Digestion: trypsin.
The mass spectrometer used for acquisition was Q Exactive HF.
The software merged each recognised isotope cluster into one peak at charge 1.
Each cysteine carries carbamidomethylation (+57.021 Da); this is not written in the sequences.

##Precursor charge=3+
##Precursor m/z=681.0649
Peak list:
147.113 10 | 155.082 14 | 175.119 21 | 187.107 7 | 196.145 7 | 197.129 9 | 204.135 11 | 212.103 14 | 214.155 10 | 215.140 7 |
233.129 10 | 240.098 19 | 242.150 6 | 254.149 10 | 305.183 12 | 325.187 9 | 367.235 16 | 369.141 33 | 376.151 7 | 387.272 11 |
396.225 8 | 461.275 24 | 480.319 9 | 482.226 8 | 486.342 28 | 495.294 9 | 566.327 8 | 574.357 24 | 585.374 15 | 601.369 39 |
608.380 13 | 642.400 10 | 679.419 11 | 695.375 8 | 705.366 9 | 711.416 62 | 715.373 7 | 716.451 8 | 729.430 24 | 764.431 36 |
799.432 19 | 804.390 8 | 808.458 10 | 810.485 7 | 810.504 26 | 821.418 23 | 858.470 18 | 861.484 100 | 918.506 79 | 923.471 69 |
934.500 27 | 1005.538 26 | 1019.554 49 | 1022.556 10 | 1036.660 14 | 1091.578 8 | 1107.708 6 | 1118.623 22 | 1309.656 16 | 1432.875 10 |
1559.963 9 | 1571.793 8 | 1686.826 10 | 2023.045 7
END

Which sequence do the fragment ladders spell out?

The precursor's neutral mass is 2040.173 Da, given m/z 681.0649 and charge 3+.

Beginning at water plus a proton (19.018), read the y ions from the C-terminus:
y1 147.113: +128.095 = K
y2 204.135: +57.022 = G
y3 305.183: +101.048 = T
y(n) 461.275: +156.092 = a gap that could be R, or G + V
y(n) 574.357: +113.082 = L/I
y(n) 711.416: +137.059 = H
y(n) 810.485: +99.069 = V
y(n) 1036.660: +226.175 = a gap consistent with L/I + L/I
y(n) 1559.963: +523.303 = residues left unassigned
The whole peptide (MH+) lies 481.22 above the last y ion, matching residues left unassigned

We read the b series from the N-terminus, starting from a proton (1.007):
b(n) 240.098: +239.091 = residues left unassigned
b(n) 369.141: +129.043 = E
b(n) 482.226: +113.085 = L/I
b(n) 821.418: +339.192 = residues left unassigned
b(n) 934.500: +113.082 = L/I
b(n) 1005.538: +71.038 = A
b(n) 1118.623: +113.085 = L/I

Between the cleavages of b 1118.623 and y 810.485, by the precursor mass: 113.08 = L/I

Reading, N- to C-terminus: [239.091]EL[339.192]LALLVHL[156.092]TGK (unresolved stretches are given as masses). Each L may be isoleucine.

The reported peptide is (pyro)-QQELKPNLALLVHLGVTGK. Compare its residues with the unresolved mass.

Gap 239.091 -> (pyro)-QQ (239.091)
Gap 339.192 -> KPN (339.191)
Gap 156.092 -> GV (156.090)
Total: 2040.173 Da calculated, 2040.173 Da from the precursor.

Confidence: very high
Fragment matches: 147.113 is y1 | 187.107 is y2-NH3 | 204.135 is y2 | 212.103 is a2 | 240.098 is b2 | 305.183 is y3 | 325.187 is internal-PNL | 369.141 is b3 | 396.225 is internal-PNLA | 461.275 is y5 | 482.226 is b4 | 574.357 is y6 | 601.369 is y17 3+ | 711.416 is y7 | 804.390 is b7-NH3 | 810.485 is y8 | 821.418 is b7 | 934.500 is b8 | 1005.538 is b9 | 1036.660 is y10 | 1118.623 is b10 | 1559.963 is y15